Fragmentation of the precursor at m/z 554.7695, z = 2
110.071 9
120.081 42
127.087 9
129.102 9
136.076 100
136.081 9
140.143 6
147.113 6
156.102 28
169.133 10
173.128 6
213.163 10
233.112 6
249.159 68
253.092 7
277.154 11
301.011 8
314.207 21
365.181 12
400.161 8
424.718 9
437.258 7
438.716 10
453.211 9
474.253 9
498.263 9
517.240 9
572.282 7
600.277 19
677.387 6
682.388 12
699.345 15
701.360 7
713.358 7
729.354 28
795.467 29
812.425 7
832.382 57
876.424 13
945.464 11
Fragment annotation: [(233.112, "y2 +VD"), (517.240, "y4 +HF"), (832.382, "y6 +K(+72.02)D"), (945.464, "y7 +L"), (277.154, "b2 +YL"), (729.354, "b5 +K(+72.02)DH"), (365.181, "b5(2+)"), (876.424, "b6 +F"), (438.716, "b6(2+)"), (249.159, "a2"), (701.360, "a5"), (253.092, "internal-DH"), (314.207, "internal-LK(+72.02)"), (400.161, "internal-DHF"), (453.211, "internal-K(+72.02)DH"), (600.277, "internal-K(+72.02)DHF"), (110.071, "Imm-H"), (120.081, "Imm-F"), (136.076, "Imm-Y")]
Suggested sequence: YLK(+72.02)DHFVD
P(correct): 80%
Could also be: anything else, probability 20%

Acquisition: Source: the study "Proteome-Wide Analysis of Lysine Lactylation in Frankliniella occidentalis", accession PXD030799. The sample under study is from Frankliniella sp. BIOUG14947-G11. Recorded for this sample: material: whole insect; extract: anti-lactyllysine immunoaffinity enrichment. The protease used was trypsin. Fragmentation was carried out by HCD, with Q Exactive HF as the instrument.